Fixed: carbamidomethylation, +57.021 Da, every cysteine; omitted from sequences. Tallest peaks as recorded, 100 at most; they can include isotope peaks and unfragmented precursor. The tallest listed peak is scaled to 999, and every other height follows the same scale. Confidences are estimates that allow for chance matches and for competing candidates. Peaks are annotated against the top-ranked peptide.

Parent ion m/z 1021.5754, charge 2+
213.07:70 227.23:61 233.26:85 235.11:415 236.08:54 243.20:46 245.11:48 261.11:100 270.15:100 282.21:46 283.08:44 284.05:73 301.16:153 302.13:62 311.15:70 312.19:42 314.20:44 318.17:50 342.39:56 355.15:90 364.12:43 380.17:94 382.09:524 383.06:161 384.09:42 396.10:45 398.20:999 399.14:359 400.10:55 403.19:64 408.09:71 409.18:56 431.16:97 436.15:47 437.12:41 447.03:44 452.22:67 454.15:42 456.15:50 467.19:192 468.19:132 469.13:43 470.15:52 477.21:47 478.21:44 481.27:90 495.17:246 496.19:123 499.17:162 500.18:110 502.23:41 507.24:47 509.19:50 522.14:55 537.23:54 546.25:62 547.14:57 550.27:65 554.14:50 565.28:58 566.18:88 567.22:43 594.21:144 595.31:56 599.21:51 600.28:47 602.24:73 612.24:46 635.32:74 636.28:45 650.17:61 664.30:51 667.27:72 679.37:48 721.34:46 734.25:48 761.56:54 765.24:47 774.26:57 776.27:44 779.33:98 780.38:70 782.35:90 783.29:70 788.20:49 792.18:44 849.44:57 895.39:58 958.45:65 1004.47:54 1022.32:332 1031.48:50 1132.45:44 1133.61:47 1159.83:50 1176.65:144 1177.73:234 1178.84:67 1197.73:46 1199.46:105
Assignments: 301.16 (y3 +PGK), 398.20 (y4 +P), 499.17 (y5 +T), 612.24 (y6 +L), 782.35 (y8 +GL), 1176.65 (y12), 235.11 (b2 +SM[Oxidation]), 382.09 (b3 +F), 495.17 (b4 +I), 594.21 (b5 +V), 380.17 (y4-H2O), 481.27 (y5-H2O), 364.12 (b3-H2O), 477.21 (b4-H2O), 734.25 (b7-H2O), 467.19 (a4), 566.18 (a5), 383.06 (b3 13C), 399.14 (y4 13C)
Putative IDs:
1. SM[Oxidation]FIVSANPLALGLLTPPGK (0.99)
Formula: C94H156N22O26S
Calculated mass: 2041.1282 Da
Explained intensity: 43%
Bond coverage: 10 of 19
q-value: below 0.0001
Protein match: Probable glycine dehydrogenase (decarboxylating) subunit 1 (gcvPA, P54376)
Taxon: Bacillus subtilis
Order not shown by the fragments: S1-M2, S6-N8, P9-L12, G13-L14, P18-K20

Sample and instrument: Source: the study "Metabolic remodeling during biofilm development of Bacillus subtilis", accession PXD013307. Sample: Bacillus subtilis subsp. subtilis NCIB 3610 = ATCC 6051 = DSM 10. Conditions of this sample: strain: NCIB 3610; material: pellicle biofilm cells; time: 28 h. Protein digestion was performed with trypsin. Fragmentation = HCD. Fragment m/z values are accurate only to about 0.5.